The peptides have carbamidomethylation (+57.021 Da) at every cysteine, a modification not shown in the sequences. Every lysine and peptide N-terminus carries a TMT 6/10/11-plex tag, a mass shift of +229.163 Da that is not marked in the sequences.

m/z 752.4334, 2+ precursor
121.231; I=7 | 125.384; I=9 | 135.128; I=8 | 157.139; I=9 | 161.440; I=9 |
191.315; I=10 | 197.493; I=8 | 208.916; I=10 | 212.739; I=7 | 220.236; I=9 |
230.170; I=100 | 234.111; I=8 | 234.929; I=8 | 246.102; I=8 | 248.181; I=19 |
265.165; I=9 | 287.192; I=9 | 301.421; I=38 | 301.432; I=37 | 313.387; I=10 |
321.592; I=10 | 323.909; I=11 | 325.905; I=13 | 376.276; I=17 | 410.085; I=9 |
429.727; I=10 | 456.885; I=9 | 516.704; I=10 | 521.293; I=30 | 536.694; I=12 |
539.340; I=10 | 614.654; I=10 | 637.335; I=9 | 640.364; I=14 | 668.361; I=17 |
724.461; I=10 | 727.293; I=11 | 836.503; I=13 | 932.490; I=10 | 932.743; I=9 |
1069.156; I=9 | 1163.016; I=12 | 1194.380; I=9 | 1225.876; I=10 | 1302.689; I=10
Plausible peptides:
  GFSFPVTYK, probability 0.98
Modifications: only the fixed ones; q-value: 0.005; Neutral mass: 1502.852 Da; Order not fixed by the main ion series: F2-S3, P5-T7
Fragment ions:
121.231; I=7 = unassigned | 125.384; I=9 = unassigned | 135.128; I=8 = unassigned | 157.139; I=9 = unassigned | 161.440; I=9 = unassigned |
191.315; I=10 = unassigned | 197.493; I=8 = unassigned | 208.916; I=10 = unassigned | 212.739; I=7 = unassigned | 220.236; I=9 = unassigned |
230.170; I=100 = cleaved tag | 234.111; I=8 = unassigned | 234.929; I=8 = unassigned | 246.102; I=8 = unassigned | 248.181; I=19 = unassigned |
265.165; I=9 = unassigned | 287.192; I=9 = b1 | 301.421; I=38 = unassigned | 301.432; I=37 = unassigned | 313.387; I=10 = unassigned |
321.592; I=10 = unassigned | 323.909; I=11 = unassigned | 325.905; I=13 = unassigned | 376.276; I=17 = y1 | 410.085; I=9 = unassigned |
429.727; I=10 = unassigned | 456.885; I=9 = unassigned | 516.704; I=10 = unassigned | 521.293; I=30 = b3 | 536.694; I=12 = unassigned |
539.340; I=10 = y2 | 614.654; I=10 = unassigned | 637.335; I=9 = unassigned | 640.364; I=14 = a4 | 668.361; I=17 = b4 |
724.461; I=10 = unassigned | 727.293; I=11 = unassigned | 836.503; I=13 = y5 | 932.490; I=10 = unassigned | 932.743; I=9 = unassigned |
1069.156; I=9 = unassigned | 1163.016; I=12 = unassigned | 1194.380; I=9 = unassigned | 1225.876; I=10 = unassigned | 1302.689; I=10 = unassigned

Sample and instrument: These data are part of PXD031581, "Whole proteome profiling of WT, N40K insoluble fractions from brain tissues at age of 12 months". The origin of the sample is Mus musculus. Sample details: run type: fraction series; material: hippocampus; time: 12 months of age; extract: RIPA-insoluble fraction (8 M urea, 2% SDS); tmt mix: wild type and N40K transgenic; fraction: 35. The digestion used trypsin. Which instrument and fragmentation? Q Exactive HF and HCD.